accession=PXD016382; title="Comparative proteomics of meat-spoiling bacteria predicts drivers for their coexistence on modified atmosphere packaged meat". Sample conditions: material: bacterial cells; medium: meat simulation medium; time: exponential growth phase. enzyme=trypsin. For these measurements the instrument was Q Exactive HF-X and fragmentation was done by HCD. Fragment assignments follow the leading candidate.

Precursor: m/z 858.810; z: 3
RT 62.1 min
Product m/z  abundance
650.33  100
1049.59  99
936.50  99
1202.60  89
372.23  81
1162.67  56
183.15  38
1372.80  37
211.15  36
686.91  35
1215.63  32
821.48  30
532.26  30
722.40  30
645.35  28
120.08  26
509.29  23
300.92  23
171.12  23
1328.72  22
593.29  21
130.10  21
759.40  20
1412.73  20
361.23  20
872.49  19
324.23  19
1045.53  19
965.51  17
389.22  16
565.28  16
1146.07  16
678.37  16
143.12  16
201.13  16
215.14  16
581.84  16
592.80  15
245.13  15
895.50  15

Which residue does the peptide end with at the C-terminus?
K, lysine.

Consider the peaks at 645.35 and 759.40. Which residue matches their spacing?
The separation is 114.05, consistent with asparagine (N) at residue mass 114.04.

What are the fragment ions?
imm. F at 120.08, internal PL-28 at 183.15, internal PL at 211.15, b2 at 245.13, internal PLL at 324.23, y3 at 372.23, y4 at 509.29, b5 at 532.26, y10(2+) at 581.84, b6 at 645.35, y12(2+) at 686.91, y6 at 722.40, b7 at 759.40, y7 at 821.48, b8 at 872.49, y8 at 936.50, y9 at 1049.59, y10 at 1162.67, b11 at 1202.60, y12 at 1372.80, b13 at 1412.73

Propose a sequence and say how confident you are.
- FPMGVININTDPLLIDVNVHPQK	very high, 98%

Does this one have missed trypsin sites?
None.